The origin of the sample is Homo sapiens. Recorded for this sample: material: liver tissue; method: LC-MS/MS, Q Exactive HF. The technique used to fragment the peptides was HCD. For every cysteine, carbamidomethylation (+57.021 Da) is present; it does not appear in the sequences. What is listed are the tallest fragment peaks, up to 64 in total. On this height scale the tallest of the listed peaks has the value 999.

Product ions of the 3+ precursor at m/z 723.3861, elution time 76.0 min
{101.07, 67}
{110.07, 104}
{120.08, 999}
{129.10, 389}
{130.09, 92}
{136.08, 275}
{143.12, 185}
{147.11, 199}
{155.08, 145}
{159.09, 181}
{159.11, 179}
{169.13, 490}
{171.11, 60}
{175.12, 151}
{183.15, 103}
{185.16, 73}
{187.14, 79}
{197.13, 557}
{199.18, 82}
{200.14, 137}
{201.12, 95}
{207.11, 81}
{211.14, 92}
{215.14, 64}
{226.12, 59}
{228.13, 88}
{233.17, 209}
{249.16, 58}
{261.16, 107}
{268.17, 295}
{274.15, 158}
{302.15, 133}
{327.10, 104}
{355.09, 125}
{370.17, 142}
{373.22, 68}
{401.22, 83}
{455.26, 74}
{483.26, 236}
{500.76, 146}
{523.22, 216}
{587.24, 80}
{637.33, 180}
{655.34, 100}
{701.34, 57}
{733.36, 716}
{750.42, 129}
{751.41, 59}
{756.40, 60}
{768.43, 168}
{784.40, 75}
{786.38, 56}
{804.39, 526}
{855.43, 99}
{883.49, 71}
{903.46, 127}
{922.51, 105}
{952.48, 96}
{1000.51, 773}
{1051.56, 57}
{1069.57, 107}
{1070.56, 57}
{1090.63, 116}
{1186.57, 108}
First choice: LTAPGSQLPGFVPVAPICTDK
Est. probability: 99%
PTMs: only the fixed ones
Precursor error: +0.8 ppm
Source protein: Putative protein-lysine deacylase ABHD14B (ABHD14B, Q96IU4)
Position in protein: 121-141
Stretches of unproven order: L1-T2, A3-Q7, P9-G10, P16-I17, C18-D20
Peak labels: immonium Q at 101.07; immonium F at 120.08; y1-18 at 129.10; y1-17 at 130.09; int VA-28 at 143.12; y1 at 147.11; int PG at 155.08; int VA at 171.11; int LP-28 at 183.15; a2 at 187.14; b2-18 at 197.13; int LP at 211.14; b2 at 215.14; int APG at 226.12; b3-18 at 268.17; int PGF at 302.15; int PGSQ at 370.17; int PGFV at 401.22; int PGSQL at 483.26; y9(2+) at 500.76; y4 at 523.22; b7-18 at 637.33; b7 at 655.34; y6 at 733.36; b8-18 at 750.42; b8 at 768.43; y7-18 at 786.38; y7 at 804.39; y8 at 903.46; b10 at 922.51; y9 at 1000.51; b11-18 at 1051.56; b11 at 1069.57